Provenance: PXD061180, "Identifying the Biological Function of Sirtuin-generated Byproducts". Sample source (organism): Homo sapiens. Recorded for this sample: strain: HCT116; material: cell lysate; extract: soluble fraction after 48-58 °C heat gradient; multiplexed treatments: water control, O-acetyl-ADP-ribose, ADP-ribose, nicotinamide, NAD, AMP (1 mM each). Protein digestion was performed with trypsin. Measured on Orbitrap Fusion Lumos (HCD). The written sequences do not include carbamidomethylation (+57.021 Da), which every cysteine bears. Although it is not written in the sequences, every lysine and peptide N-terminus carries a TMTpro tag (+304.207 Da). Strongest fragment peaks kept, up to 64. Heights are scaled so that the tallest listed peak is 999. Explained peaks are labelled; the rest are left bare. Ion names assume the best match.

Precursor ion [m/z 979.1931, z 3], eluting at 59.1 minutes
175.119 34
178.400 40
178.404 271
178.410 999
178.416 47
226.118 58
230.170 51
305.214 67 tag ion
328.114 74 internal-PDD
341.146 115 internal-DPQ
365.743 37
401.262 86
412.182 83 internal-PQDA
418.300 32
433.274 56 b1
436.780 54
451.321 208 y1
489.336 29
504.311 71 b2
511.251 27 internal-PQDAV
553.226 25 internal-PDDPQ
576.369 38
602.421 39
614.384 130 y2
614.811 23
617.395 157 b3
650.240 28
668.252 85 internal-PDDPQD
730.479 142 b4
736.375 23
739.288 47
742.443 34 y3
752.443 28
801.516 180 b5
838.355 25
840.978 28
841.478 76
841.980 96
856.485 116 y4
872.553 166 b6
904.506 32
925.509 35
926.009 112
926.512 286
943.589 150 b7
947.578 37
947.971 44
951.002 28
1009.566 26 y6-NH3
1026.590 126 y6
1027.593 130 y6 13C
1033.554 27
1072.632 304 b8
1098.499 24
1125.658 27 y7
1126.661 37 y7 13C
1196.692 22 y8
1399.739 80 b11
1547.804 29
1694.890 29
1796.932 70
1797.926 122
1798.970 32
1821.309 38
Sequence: QALLAAAEPDDPQDAVVANQYK
Confidence in the match: 99%
PTMs: only the fixed ones
Theoretical neutral mass: 2934.5584 Da
Precursor error: -0.3 ppm
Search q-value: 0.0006
Source protein: Ubiquitin-conjugating enzyme E2 K (UBE2K, P61086)
Organism: Homo sapiens